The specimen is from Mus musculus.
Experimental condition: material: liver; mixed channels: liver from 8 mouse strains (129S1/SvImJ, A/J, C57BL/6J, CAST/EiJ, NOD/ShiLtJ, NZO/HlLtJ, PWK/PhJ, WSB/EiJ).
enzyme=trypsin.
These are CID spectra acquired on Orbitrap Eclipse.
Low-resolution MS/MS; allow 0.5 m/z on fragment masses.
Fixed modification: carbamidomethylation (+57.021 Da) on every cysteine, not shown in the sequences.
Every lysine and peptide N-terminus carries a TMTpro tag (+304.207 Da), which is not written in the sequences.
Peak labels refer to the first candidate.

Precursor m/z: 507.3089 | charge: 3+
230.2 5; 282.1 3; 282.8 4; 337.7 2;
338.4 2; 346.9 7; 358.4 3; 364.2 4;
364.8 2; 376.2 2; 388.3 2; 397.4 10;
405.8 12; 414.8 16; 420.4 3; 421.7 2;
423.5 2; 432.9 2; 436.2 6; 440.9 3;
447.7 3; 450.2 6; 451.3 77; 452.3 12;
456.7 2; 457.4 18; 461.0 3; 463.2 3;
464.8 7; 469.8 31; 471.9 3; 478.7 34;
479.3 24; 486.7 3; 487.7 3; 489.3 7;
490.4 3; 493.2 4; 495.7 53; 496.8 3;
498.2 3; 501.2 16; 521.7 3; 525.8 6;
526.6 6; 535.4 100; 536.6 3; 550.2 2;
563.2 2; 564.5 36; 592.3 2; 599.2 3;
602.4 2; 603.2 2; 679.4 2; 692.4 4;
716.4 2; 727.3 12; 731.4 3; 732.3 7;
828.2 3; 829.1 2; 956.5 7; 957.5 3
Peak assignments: 451.3 = y1, 564.5 = y2, 478.7 = b5 2+, 469.8 = b5-H2O 2+, 414.8 = b4 2+, 501.2 = prec-H2O 3+, 405.8 = b4-H2O 2+, 727.3 = b3, 397.4 = y4 2+, 956.5 = b5, 957.5 = b5 iso1
Best hit: FFQTQIK 99%
Modifications: only the fixed ones
Molecular formula: C60[13C]14H116N12[15N]4O17
Calculated mass: 1518.9055 Da
Share of listed intensity explained: 41%
Bond coverage: 4 of 6
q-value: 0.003
From protein: Long-chain-fatty-acid--CoA ligase 5 (Acsl5, Q8JZR0)
Position in protein: 669-675
Organism: Mus musculus
Residues the ladder does not order: F1-Q3